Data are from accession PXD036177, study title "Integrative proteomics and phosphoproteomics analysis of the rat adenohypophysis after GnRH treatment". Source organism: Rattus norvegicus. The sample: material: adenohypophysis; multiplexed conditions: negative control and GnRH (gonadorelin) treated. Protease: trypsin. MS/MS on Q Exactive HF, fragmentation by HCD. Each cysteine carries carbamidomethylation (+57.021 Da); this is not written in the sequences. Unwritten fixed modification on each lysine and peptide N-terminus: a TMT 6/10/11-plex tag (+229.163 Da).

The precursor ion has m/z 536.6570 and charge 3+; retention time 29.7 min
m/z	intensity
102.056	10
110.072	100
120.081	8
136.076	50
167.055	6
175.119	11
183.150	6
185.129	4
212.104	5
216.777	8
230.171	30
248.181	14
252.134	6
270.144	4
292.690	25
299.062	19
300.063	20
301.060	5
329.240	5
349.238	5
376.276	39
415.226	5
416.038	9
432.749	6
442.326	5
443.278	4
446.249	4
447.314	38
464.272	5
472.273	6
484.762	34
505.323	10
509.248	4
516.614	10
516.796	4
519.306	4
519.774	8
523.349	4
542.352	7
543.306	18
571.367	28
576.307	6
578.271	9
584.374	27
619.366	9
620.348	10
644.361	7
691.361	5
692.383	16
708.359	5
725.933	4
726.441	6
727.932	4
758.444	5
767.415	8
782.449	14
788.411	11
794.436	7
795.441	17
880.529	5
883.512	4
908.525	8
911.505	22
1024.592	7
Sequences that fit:
1. VIEPNEIHAK (near certain)
PTMs: only the fixed ones
Elemental formula: C67[13C]8H124N16[15N]2O20
Calculated monoisotopic mass: 1606.9448 Da
Precursor error: +2.7 ppm
Intensity explained: 43%
Bond coverage: 7 of 9
Source protein: Methanethiol oxidase (Selenbp1, Q8VIF7)
Protein positions: 121-130
Observed mass: 1606.949 Da
Order taken from the database: P4-E6
Matched peaks:
102.056	10	immonium E
110.072	100	immonium H
120.081	8	?
136.076	50	?
167.055	6	?
175.119	11	?
183.150	6	?
185.129	4	?
212.104	5	?
216.777	8	?
230.171	30	tag ion
248.181	14	?
252.134	6	?
270.144	4	?
292.690	25	y(3) 2+
299.062	19	?
300.063	20	?
301.060	5	?
329.240	5	b(1)
349.238	5	y(4) 2+
376.276	39	y(1)
415.226	5	?
416.038	9	?
432.749	6	?
442.326	5	b(2)
443.278	4	?
446.249	4	?
447.314	38	y(2)
464.272	5	?
472.273	6	?
484.762	34	?
505.323	10	?
509.248	4	?
516.614	10	?
516.796	4	?
519.306	4	y(7) 2+
519.774	8	?
523.349	4	?
542.352	7	?
543.306	18	?
571.367	28	b(3)
576.307	6	?
578.271	9	?
584.374	27	y(3)
619.366	9	?
620.348	10	?
644.361	7	?
691.361	5	?
692.383	16	?
708.359	5	?
725.933	4	?
726.441	6	?
727.932	4	?
758.444	5	?
767.415	8	?
782.449	14	?
788.411	11	?
794.436	7	?
795.441	17	?
880.529	5	?
883.512	4	a(6)
908.525	8	?
911.505	22	b(6)
1024.592	7	b(7)